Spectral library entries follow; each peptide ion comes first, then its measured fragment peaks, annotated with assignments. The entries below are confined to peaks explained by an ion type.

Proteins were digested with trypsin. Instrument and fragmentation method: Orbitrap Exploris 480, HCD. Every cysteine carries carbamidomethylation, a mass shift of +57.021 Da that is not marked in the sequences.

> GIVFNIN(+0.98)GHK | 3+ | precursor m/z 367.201
120.081 : 6519 (immonium F)
129.102 : 2976 (y1-H2O)
130.086 : 1004 (y1-NH3)
143.118 : 10000 (a2)
147.113 : 2820 (y1)
171.113 : 1234 (b2)
266.161 : 188 (y2-H2O)
284.172 : 299 (y2)
310.112 : 255 (internal-N(+0.98)GH)
341.192 : 587 (y3)
361.186 : 121 (internal-VFN)
415.710 : 335 (y7^2)
438.210 : 475 (y4-H2O)
439.197 : 165 (y4-NH3)
456.219 : 1333 (y4)
569.301 : 570 (y5)
666.322 : 412 (y6-NH3)
683.347 : 1079 (y6)
830.416 : 550 (y7)
Reliability: 0.99

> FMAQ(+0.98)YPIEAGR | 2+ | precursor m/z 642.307
120.081 : 4330 (immonium F)
129.066 : 293 (internal-AG)
136.076 : 1869 (immonium Y)
173.092 : 437 (internal-AQ(+0.98)-CO)
175.090 : 462 (internal-MA-CO)
175.119 : 979 (y1)
183.150 : 692 (internal-PI-CO)
201.087 : 1234 (internal-AQ(+0.98))
203.085 : 488 (internal-MA)
211.144 : 484 (internal-PI)
215.113 : 360 (y2-NH3)
232.141 : 323 (y2)
243.135 : 189 (internal-IE)
251.121 : 8741 (a2)
279.116 : 4356 (b2)
286.150 : 387 (y3-NH3)
293.113 : 267 (internal-Q(+0.98)Y)
303.177 : 1687 (y3)
321.682 : 1189 (y6^2)
332.128 : 956 (internal-MAQ(+0.98))
340.188 : 582 (internal-PIE)
350.153 : 1887 (b3)
364.150 : 595 (internal-AQ(+0.98)Y)
403.214 : 540 (y7^2)
411.226 : 331 (internal-PIEA)
432.220 : 757 (y4)
545.305 : 697 (y5)
624.350 : 289 (y6-H2O)
625.332 : 723 (y6-NH3)
787.413 : 215 (y7-H2O)
788.398 : 337 (y7-NH3)
805.421 : 6241 (y7)
916.452 : 530 (y8-H2O)
934.463 : 3492 (y8)
987.491 : 190 (y9-H2O)
1005.501 : 10000 (y9)
1136.544 : 891 (y10)
Reliability: 0.99

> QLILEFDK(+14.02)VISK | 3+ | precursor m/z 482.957
120.081 : 2664 (immonium F)
129.102 : 7266 (y1-H2O)
130.086 : 4968 (y1-NH3)
147.113 : 5684 (y1)
199.180 : 6230 (internal-LI-CO)
214.155 : 5234 (a2)
215.138 : 3113 (y4-NH3^2)
216.134 : 1864 (y2-H2O)
217.117 : 390 (y2-NH3)
224.139 : 4841 (b2-H2O)
225.123 : 1040 (b2-NH3)
227.175 : 2345 (internal-LI)
234.144 : 6729 (y2)
242.151 : 1133 (b2)
243.133 : 2510 (internal-LE)
258.145 : 1283 (internal-DK(+14.02))
294.706 : 1124 (y5^2)
337.222 : 2065 (b3-H2O)
338.206 : 1605 (b3-NH3)
347.229 : 781 (y3)
356.220 : 674 (internal-ILE)
357.216 : 555 (internal-DK(+14.02)V)
405.214 : 547 (internal-FDK(+14.02))
416.749 : 392 (y7-H2O^2)
425.754 : 3916 (y7^2)
446.298 : 616 (y4)
450.308 : 1442 (b4-H2O)
470.296 : 346 (internal-DK(+14.02)VI)
476.953 : 5298 (prec-H2O^3)
477.287 : 7046 (prec-NH3^3)
481.270 : 2646 (y8-H2O^2)
490.277 : 4390 (y8^2)
541.816 : 2612 (b9-H2O^2)
546.819 : 10000 (y9^2)
579.349 : 1904 (b5-H2O)
588.408 : 1478 (y5)
598.359 : 568 (b10-H2O^2)
598.859 : 737 (b10-H2O^2 13C)
603.361 : 2036 (y10^2)
603.863 : 2052 (y10^2 13C)
641.875 : 533 (b11-H2O^2)
642.368 : 558 (b11-NH3^2)
650.882 : 590 (b11^2)
651.380 : 636 (b11^2 13C)
703.434 : 2291 (y6)
726.417 : 518 (b6-H2O)
832.499 : 846 (y7-H2O)
833.470 : 782 (y7-NH3)
841.447 : 2007 (b7-H2O)
850.501 : 4392 (y7)
979.543 : 3921 (y8)
983.553 : 624 (b8-H2O)
1082.622 : 378 (b9-H2O)
1083.610 : 338 (b9-NH3)
1092.634 : 1639 (y9)
Reliability: 0.90

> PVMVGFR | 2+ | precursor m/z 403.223
120.081 : 5360 (immonium F)
158.092 : 1547 (y1-NH3)
169.134 : 9745 (a2)
175.119 : 5051 (y1)
177.103 : 305 (internal-GF-CO)
197.128 : 3732 (b2)
203.121 : 639 (internal-VM-CO)
205.097 : 265 (internal-GF)
231.117 : 396 (internal-VM)
288.138 : 223 (internal-MVG)
305.162 : 493 (y5^2)
322.188 : 782 (y2)
328.169 : 624 (b3)
346.180 : 300 (y6-NH3^2)
362.182 : 892 (y3-NH3)
379.207 : 1533 (y3)
478.277 : 2393 (y4)
592.293 : 418 (y5-NH3)
609.317 : 10000 (y5)
708.387 : 4547 (y6)
Reliability: 0.99

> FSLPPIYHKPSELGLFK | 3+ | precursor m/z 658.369
120.081 : 10000 (immonium F)
129.102 : 2314 (y1-H2O)
130.086 : 945 (y1-NH3)
136.076 : 1105 (immonium Y)
143.118 : 492 (internal-LG-CO)
147.113 : 1654 (y1)
171.113 : 621 (internal-LG)
173.129 : 786 (internal-SL-CO)
183.149 : 1868 (internal-LP-CO)
185.092 : 336 (internal-PS)
195.112 : 279 (internal-PP)
201.123 : 867 (internal-SL)
207.113 : 2625 (a2)
211.144 : 1084 (internal-LP)
215.139 : 984 (internal-EL-CO)
217.098 : 1716 (b2-H2O)
235.108 : 2273 (b2)
243.134 : 535 (internal-EL)
266.161 : 897 (internal-HK)
273.134 : 281 (internal-YH-CO)
294.181 : 1610 (y2)
301.129 : 1012 (internal-YH)
308.197 : 646 (internal-LPP)
314.134 : 273 (internal-PSE)
330.181 : 914 (b3-H2O)
429.224 : 343 (internal-YHK)
445.754 : 533 (y8^2)
464.288 : 631 (y4)
471.261 : 590 (internal-PPIY)
511.269 : 418 (internal-PIYH)
542.641 : 696 (y14^3)
542.975 : 1309 (y14^3 13C)
577.374 : 522 (y5)
578.335 : 331 (y10^2)
597.327 : 352 (internal-PSELGL)
608.323 : 969 (internal-PPIYH)
639.361 : 907 (internal-PIYHK)
716.402 : 334 (y12^2)
736.414 : 1353 (internal-PPIYHK)
764.932 : 1726 (y13^2)
765.432 : 2766 (y13^2 13C)
775.427 : 555 (y7-H2O)
793.453 : 393 (y7)
804.951 : 370 (y14-NH3^2)
813.457 : 4409 (y14^2)
813.958 : 7358 (y14^2 13C)
872.489 : 316 (y8-H2O)
890.499 : 3955 (y8)
1018.592 : 1256 (y9)
1155.651 : 826 (y10)
1318.715 : 490 (y11)
1319.723 : 508 (y11 13C)
1528.847 : 374 (y13)
1529.855 : 653 (y13 13C)
Reliability: 0.99